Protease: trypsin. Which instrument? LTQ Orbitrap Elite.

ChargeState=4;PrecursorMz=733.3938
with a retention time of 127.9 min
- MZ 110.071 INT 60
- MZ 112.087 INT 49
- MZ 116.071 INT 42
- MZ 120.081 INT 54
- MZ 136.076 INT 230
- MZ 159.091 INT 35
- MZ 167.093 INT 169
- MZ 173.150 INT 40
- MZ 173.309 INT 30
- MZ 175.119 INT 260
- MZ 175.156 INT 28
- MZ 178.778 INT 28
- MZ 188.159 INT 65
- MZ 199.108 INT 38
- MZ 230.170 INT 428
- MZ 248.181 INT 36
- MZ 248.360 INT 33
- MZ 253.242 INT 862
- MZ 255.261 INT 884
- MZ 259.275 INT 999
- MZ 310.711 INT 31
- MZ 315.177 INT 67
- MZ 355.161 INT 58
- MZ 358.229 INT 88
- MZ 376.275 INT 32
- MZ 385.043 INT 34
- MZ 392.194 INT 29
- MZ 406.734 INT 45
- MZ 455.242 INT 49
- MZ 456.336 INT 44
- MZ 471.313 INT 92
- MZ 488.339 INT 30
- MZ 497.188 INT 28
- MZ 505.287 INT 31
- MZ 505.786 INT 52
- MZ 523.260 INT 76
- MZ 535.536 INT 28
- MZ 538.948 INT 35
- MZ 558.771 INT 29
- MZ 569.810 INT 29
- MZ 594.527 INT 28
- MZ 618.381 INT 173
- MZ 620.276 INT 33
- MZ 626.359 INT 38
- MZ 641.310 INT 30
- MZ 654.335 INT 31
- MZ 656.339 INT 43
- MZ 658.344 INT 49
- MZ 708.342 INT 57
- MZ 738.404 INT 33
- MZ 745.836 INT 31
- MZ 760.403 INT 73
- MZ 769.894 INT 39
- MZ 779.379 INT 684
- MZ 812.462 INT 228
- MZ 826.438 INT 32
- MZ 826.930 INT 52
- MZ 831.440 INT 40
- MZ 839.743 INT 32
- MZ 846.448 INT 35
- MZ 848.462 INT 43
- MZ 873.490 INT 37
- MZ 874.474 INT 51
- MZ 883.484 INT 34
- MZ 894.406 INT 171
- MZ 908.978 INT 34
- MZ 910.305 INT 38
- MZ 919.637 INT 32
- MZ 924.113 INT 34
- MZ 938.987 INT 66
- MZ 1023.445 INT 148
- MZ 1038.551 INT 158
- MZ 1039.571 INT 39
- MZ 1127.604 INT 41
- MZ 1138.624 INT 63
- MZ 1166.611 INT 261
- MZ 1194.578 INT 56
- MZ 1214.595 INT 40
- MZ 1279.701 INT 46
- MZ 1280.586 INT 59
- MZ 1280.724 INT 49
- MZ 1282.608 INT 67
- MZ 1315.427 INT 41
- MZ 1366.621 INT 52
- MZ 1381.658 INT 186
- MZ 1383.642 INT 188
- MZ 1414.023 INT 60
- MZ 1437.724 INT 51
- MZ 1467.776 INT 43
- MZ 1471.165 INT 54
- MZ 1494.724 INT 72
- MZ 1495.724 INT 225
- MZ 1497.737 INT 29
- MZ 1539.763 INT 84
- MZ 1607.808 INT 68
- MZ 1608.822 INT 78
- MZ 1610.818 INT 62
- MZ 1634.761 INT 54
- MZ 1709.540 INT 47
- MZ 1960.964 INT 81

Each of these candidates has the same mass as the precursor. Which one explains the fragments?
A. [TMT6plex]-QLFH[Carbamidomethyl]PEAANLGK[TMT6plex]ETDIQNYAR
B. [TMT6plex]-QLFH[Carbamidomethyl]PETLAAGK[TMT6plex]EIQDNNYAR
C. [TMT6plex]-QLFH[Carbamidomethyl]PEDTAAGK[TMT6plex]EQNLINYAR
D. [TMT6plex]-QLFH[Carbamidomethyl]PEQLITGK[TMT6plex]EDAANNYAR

Candidate D. Ion types: b and y; matched: 8 for A, 9 for B, 8 for C and 17 for D.

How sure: 90%
Assignments:
mz,ion
110.071,imm(H)
112.087,imm(R-NH3)
120.081,imm(F)
136.076,imm(Y)
175.119,y(1)
230.170,tag ion
355.161,internal PEQ
358.229,b(1)
392.194,y(3)-NH3
406.734,b(4)^2
455.242,internal LFH[Carbamidomethyl]
471.313,b(2)
523.260,y(4)
618.381,b(3)
620.276,y(5)-NH3
708.342,y(6)
769.894,y(12)^2
779.379,y(7)
812.462,b(4)
826.438,y(13)^2
894.406,y(8)
1023.445,y(9)
1038.551,b(6)
1138.624,b(16)-H2O^2
1166.611,b(7)
1279.701,b(8)
1437.724,y(11)